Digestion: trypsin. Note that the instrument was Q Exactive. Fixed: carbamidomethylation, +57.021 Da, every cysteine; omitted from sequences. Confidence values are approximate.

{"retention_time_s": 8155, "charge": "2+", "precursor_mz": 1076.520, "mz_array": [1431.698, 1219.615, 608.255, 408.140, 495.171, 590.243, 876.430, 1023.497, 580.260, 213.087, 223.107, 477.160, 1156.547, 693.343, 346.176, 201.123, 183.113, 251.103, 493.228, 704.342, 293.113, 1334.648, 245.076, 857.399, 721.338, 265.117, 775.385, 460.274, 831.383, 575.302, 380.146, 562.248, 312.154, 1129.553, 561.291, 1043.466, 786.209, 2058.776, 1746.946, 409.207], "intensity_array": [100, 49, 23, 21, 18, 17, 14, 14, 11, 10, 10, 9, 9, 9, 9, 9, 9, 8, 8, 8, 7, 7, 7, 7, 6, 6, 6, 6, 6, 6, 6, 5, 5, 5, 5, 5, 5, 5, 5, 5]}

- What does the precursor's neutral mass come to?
  From (m/z − 1.00728) × 2 we get 2151.025 Da.

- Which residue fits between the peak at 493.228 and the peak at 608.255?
  The residue mass of aspartate (D) is 115.027, which matches the gap of 115.027.

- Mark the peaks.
  y4 = 460.27, y5 = 575.30, y6 = 704.34, y7 = 775.39, y8 = 876.43, y9 = 1023.50, y11 = 1219.62, y12 = 1334.65, y13 = 1431.70, b2 = 201.12, b4 = 493.23, b5 = 608.26, b6 = 721.34, b2-H2O = 183.11, b3-H2O = 346.18, b5-H2O = 590.24, a5 = 580.26, a6 = 693.34, int(PD) = 213.09, int(SY-CO) = 223.11, int(ED) = 245.08, int(SY) = 251.10, int(YE-CO) = 265.12, int(YE) = 293.11, int(DPV) = 312.15, int(SYE) = 380.15, int(YED) = 408.14, int(PDPV) = 409.21, int(SYED) = 495.17

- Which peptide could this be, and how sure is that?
  ISYEDLPDPVFTAEDAIEK (confident, 99%)

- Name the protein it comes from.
  Xanthine dehydrogenase/oxidase (LOC115577014, A0A671YSL1), residues 679 to 697.

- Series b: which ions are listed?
  b2, b4, b5 and b6.

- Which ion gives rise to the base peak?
  m/z 1431.698 = y13; the last 13 residues (PDPVFTAEDAIEK), charge 1+.